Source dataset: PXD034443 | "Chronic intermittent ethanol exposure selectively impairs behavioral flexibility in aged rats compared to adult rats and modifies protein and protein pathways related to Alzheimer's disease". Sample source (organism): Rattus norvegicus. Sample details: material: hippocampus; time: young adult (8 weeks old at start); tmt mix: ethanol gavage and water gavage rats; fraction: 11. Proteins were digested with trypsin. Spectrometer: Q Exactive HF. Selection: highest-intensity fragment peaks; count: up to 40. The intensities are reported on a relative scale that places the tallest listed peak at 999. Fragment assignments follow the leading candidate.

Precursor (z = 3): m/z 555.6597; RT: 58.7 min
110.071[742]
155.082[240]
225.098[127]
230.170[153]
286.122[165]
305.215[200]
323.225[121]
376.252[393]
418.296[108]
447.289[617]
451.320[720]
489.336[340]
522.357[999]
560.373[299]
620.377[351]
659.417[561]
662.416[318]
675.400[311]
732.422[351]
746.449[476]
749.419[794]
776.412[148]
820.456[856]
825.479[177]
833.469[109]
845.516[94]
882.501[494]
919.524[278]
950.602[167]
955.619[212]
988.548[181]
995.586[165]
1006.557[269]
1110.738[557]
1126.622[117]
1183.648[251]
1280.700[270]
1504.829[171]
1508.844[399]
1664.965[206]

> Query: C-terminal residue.
That is lysine (K).

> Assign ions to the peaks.
- y1, 451.320
- y2, 522.357
- y3, 659.417
- y4, 746.449
- y5, 845.516
- b1, 376.252
- b2, 489.336
- b3, 620.377
- b4, 749.419
- b5, 820.456
- b6, 919.524
- b7, 1006.557
- b7-H2O, 988.548
- prec, 1664.965
- internal SH, 225.098
- immonium H, 110.071
- tag ion, 305.215

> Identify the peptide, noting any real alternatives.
{"[TMTpro]-ALMEAVSHAK[TMTpro]": 0.99}

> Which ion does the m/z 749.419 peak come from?
m/z 749.419 is b4: the first 4 residues (ALME), charge 1+.

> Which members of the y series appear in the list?
y1, y2, y3, y4 and y5.